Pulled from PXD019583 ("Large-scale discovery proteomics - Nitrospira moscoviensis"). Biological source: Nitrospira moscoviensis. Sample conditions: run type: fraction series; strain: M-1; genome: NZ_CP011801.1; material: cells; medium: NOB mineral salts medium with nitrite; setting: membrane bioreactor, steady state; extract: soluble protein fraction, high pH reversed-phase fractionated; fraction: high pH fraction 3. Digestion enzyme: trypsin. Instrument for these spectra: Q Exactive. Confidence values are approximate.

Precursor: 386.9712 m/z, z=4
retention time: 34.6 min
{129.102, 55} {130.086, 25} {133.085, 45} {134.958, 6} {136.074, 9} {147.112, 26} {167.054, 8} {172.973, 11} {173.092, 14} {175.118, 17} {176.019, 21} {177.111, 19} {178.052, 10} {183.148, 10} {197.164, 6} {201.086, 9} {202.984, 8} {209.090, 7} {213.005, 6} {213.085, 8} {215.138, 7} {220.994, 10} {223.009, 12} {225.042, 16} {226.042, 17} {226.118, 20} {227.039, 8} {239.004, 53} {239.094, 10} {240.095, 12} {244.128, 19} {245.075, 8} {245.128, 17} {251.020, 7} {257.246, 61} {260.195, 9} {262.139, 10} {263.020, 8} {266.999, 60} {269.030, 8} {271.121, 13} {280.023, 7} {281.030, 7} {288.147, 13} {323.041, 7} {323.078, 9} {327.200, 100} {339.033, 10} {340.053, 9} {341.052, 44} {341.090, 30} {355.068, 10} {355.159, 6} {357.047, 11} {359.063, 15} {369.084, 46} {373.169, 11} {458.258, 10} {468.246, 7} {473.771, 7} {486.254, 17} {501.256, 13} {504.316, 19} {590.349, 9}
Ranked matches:
- KDEILAENKPFIK (prob. 0.90)
Modified residues: none
Monoisotopic mass: 1543.8610 Da
Precursor mass error: -3.4 ppm
Explained intensity: 21%
Bonds covered: 7 of 12
Source protein: KOW domain-containing protein (NITMOv2_3301, A0A0K2GFR2)
Measured neutral mass: 1543.856 Da
Labelled peaks: 129.102 = y1-H2O; 130.086 = y1-NH3; 147.112 = y1; 226.118 = b2-H2O; 244.128 = b2; 260.195 = y2; 355.159 = b3-H2O; 373.169 = b3; 458.258 = a4; 468.246 = b4-H2O; 473.771 = y8 2+; 486.254 = b4; 504.316 = y4